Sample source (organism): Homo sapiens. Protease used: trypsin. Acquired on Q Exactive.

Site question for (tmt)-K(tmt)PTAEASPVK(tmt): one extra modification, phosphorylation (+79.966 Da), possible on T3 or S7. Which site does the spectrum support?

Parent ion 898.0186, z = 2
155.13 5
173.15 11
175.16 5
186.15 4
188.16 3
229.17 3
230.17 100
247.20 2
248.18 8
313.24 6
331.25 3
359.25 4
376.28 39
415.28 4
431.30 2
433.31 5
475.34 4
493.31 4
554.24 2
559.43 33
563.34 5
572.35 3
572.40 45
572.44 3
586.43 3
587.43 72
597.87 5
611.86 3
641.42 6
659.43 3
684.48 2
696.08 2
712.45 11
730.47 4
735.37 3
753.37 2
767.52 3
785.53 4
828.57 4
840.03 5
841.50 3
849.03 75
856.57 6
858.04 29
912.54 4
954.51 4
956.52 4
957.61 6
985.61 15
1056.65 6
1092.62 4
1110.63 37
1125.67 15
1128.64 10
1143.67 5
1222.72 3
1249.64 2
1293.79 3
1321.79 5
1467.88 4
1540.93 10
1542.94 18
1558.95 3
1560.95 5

Ion(s) b4 at 856.57, b5 at 985.61 and b6 at 1056.65: match for S7, no match for T3. The modification sits at S7, so the peptide is (tmt)-K(tmt)PTAEAS(ph)PVK(tmt).

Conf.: high, 99%
Identified fragments: {"230.17": "intact tag", "849.03": "precursor-H3PO4^2", "587.43": "b1", "572.40": "y3", "376.28": "y1", "1110.63": "y9-H3PO4", "559.43": "a1", "985.61": "b5", "1125.67": "b7-H3PO4", "712.45": "y5-H3PO4", "957.61": "a5", "641.42": "y4-H3PO4", "856.57": "b4", "1056.65": "b6", "563.34": "b7-H3PO4^2", "1321.79": "b9-H3PO4", "359.25": "y1-NH3", "785.53": "b3", "912.54": "y7-H3PO4", "828.57": "a4", "475.34": "y2", "493.31": "b5^2", "841.50": "y6-H3PO4", "611.86": "b8-H3PO4^2", "1222.72": "b8-H3PO4", "767.52": "b3-H2O", "684.48": "b2"}